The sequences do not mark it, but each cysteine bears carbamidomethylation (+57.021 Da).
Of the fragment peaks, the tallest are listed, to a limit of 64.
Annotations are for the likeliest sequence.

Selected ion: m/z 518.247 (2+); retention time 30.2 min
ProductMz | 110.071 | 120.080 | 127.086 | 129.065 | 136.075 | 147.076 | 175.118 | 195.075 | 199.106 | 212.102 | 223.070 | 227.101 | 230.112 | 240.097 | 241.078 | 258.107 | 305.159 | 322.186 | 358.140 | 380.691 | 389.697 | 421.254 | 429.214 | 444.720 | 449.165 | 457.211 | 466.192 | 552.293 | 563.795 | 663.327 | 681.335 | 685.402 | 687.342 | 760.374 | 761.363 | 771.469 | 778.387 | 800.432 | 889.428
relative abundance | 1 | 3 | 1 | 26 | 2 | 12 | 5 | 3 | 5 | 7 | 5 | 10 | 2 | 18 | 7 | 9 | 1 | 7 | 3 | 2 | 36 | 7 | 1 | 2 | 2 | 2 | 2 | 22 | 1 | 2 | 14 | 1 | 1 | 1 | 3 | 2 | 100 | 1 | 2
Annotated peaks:
175.118  y1
322.186  y2
421.254  y3
552.293  y4
681.335  y5
778.387  y6
389.697  y6^2
258.107  b2
305.159  y2-17
663.327  y5-18
760.374  y6-18
761.363  y6-17
380.691  y6-18^2
444.720  y7-18^2
240.097  b2-18
241.078  b2-17
466.192  b4-18
230.112  a2
199.106  internal PE-28
227.101  internal PE
358.140  internal PEM
457.211  internal PEMV
120.080  immonium F
Best candidate: EQPEMVFR
Confidence: high, 99%
Competing matches: none found
Molecular formula: C45H70N12O14S
Monoisotopic mass: 1034.4855 Da
Intensity explained: 79%
Bonds covered: 6 of 7
From protein: Protein transport protein Sec24D (SEC24D, O94855)
Location: 994-1001
Species: Homo sapiens
Order not shown by the fragments: E1-Q2

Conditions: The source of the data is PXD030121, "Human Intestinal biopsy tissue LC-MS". Sample organism: Homo sapiens. Biopsy ground in liquid nitrogen, TCA/acetone precipitation, urea solubilisation, reduction/alkylation, trypsin digestion; EASY-nLC 1200 nanoflow LC, Orbitrap Exploris 480, label-free. Experimental condition: material: colon biopsy tissue; clinical group: severe ulcerative colitis; treatment: none (no infliximab history). Enzyme used for proteolysis: trypsin. Instrument: Orbitrap Exploris 480, HCD.